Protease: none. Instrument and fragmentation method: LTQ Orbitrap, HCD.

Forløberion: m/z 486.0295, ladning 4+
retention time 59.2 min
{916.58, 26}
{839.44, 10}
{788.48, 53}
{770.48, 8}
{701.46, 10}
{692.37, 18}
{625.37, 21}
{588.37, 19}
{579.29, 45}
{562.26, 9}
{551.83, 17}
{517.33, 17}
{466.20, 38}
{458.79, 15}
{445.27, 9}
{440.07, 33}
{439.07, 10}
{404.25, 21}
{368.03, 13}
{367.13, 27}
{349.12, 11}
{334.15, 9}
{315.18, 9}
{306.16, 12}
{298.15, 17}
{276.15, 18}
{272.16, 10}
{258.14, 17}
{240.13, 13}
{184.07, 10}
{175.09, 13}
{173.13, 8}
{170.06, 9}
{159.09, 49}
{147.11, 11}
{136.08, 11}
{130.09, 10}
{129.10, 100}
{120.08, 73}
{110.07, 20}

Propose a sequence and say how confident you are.
NDHVLLFWKSLALKEK - 99%

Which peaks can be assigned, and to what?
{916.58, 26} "y8"
{839.44, 10} "b7"
{788.48, 53} "y7"
{770.48, 8} "y7-H2O"
{701.46, 10} "y6"
{692.37, 18} "b6"
{625.37, 21} "y10²⁺"
{588.37, 19} "y5"
{579.29, 45} "b5"
{562.26, 9} "b5-NH3"
{551.83, 17} "y9²⁺"
{517.33, 17} "y4"
{466.20, 38} "b4"
{458.79, 15} "y8²⁺"
{445.27, 9} "unassigned"
{440.07, 33} "unassigned"
{439.07, 10} "unassigned"
{404.25, 21} "y3"
{368.03, 13} "unassigned"
{367.13, 27} "b3"
{349.12, 11} "b3-H2O"
{334.15, 9} "internal-FW"
{315.18, 9} "internal-WK"
{306.16, 12} "internal-FW-CO"
{298.15, 17} "unassigned"
{276.15, 18} "y2"
{272.16, 10} "internal-SLA"
{258.14, 17} "y2-H2O"
{240.13, 13} "unassigned"
{184.07, 10} "b3²⁺"
{175.09, 13} "unassigned"
{173.13, 8} "unassigned"
{170.06, 9} "unassigned"
{159.09, 49} "Imm-W"
{147.11, 11} "y1"
{136.08, 11} "unassigned"
{130.09, 10} "y1-NH3"
{129.10, 100} "y1-H2O"
{120.08, 73} "Imm-F"
{110.07, 20} "Imm-H"

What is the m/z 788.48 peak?
Ion y7 is the peak at m/z 788.48: the last 7 residues (SLALKEK), charge 1+.